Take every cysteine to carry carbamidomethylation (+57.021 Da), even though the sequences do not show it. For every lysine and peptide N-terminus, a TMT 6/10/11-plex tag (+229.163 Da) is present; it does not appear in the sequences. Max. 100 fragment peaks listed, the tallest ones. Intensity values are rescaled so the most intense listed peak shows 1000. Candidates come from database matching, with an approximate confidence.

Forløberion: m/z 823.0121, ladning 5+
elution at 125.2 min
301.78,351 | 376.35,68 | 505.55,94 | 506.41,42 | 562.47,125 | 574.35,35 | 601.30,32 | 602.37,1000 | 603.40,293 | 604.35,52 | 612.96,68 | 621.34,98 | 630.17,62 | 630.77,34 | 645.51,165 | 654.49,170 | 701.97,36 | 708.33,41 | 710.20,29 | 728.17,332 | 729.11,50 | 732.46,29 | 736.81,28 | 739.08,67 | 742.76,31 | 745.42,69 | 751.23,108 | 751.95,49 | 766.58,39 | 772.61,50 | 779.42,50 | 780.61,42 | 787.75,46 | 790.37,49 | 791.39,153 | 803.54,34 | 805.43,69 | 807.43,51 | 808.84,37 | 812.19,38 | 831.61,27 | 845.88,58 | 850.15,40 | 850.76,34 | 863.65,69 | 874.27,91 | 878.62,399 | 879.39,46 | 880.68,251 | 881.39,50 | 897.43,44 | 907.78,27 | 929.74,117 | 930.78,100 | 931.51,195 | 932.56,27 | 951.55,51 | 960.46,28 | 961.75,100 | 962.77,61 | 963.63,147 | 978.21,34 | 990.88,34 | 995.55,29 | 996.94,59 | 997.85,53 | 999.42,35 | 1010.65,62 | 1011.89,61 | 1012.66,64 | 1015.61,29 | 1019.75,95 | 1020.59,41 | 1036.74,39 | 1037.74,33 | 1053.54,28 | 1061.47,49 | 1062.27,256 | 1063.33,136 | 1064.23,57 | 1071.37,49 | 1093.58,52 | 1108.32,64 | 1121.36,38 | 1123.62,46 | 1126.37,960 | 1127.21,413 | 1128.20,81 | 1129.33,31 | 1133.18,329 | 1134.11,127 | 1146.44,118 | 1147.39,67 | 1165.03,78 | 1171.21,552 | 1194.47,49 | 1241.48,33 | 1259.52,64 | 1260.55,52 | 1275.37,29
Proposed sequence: CSEGSFLLTTFPRPVTVEPM(+15.99)DQLDDEEGLPEK
Confidence: 0.99
Alternatives: -
PTMs: oxidation on M20
Matched intensity: 32%
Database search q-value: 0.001
Protein's organism: Homo sapiens
Observed mass: 4110.024 Da
Order taken from the database: C1-F6, P12-V15, T16-E18, P19-E27, G28-L29, P30-E31
Fragment annotation:
602.37: y3
1126.37: b18^2
301.78: y3^2
603.40: y3 M+1
880.68: y21^3
562.47: b8^2
929.74: y22^3
961.75: b15^2
376.35: y1
772.61: y5
1123.62: b8
897.43: b6

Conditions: The biological source of the sample is Homo sapiens. Conditions of this sample: fraction: 5. The proteins had been digested by trypsin. Run on Orbitrap Fusion Lumos, fragmented with CID. The fragment scans are low resolution (about ±0.5 m/z).